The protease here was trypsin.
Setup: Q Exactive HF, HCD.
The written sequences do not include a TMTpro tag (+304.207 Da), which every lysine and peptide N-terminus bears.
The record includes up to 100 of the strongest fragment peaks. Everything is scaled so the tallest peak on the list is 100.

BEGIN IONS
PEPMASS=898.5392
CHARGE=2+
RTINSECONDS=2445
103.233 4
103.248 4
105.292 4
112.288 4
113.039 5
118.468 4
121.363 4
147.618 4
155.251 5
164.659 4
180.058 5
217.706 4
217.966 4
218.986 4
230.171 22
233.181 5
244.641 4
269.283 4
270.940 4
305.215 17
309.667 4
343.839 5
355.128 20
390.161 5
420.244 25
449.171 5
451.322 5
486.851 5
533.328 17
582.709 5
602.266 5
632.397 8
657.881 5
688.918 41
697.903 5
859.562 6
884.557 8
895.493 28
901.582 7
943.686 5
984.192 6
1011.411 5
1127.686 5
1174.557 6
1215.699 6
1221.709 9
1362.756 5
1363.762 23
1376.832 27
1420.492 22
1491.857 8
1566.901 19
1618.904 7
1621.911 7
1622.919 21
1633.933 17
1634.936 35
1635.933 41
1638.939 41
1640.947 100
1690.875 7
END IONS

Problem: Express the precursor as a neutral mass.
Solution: It comes to 1795.064 Da, via (m/z − 1.00728) × 2.

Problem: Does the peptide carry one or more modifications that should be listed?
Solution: No, nothing to report.

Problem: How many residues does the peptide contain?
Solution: 10 residues long.

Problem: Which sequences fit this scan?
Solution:
#1 DIVLRPEMSK (prob. 98%)

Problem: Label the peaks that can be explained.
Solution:
451.322,y1
895.493,y5
1376.832,y9
688.918,y9++
420.244,b1
533.328,b2
632.397,b3
901.582,b5
1127.686,b7
884.557,b5-NH3
305.215,whole tag

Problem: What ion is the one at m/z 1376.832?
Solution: The m/z 1376.832 peak is y9, meaning the last 9 residues (IVLRPEMSK), charge 1+.

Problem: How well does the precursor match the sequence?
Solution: The error is +6.4 ppm, given a calculated m/z of 898.5334.

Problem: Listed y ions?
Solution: y1, y5 and y9.

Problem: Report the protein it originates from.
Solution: Bifunctional epoxide hydrolase 2 (Ephx2, P34914), residues 495 to 504.